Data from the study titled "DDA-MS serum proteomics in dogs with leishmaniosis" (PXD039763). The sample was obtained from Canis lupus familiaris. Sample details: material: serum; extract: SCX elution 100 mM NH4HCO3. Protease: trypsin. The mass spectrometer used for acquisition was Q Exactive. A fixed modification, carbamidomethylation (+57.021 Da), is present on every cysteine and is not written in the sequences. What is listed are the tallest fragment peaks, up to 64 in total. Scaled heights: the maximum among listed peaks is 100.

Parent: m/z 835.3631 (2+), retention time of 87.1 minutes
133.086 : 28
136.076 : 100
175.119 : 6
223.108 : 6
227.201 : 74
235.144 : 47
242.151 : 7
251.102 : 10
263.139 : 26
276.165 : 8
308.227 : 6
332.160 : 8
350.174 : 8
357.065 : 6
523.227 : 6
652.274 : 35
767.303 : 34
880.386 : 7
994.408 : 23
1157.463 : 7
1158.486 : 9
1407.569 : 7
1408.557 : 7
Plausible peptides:
1. VYSYYNLDESCTR - 99%
Mods: only the fixed ones
Chemical formula: C72H104N18O26S
Mass error: +1.6 ppm
Cleavages seen: 9 of 12
Protein: Complement C3 (C3, A0A8C0NYP3)
Residues the ladder does not order: V1-Y2, S10-C11
Peak annotations: 136.08 Imm-Y | 175.12 y1 | 223.11 int. YS-CO | 235.14 a2 | 251.10 int. YS | 263.14 b2 | 276.17 y2 | 332.16 b3-H2O | 350.17 b3 | 523.23 y4 | 652.27 y5 | 767.30 y6 | 880.39 y7 | 994.41 y8 | 1407.57 y11